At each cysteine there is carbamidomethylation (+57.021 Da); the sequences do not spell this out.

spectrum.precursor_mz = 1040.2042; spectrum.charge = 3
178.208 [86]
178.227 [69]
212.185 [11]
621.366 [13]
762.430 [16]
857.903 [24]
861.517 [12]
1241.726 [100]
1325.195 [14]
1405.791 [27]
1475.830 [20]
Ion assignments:
1241.726 y10
621.366 y10^2
1475.830 y12
857.903 b16^2
Suggested sequence: KEEENASVIDSAELQAYPALVVEK(gg)MLK (confidence 55%); something else (confidence 45%)

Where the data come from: This one is from Homo sapiens. The sample: strain: HEK293T; material: cells; genotype: mysterin RING finger and ATPase mutant (H4014N/K2426A/K2775A) overexpression; extract: K-ε-GG ubiquitin remnant peptide enrichment. Peptides were produced with trypsin as the protease. Instrument and fragmentation method: Orbitrap Fusion Lumos, HCD.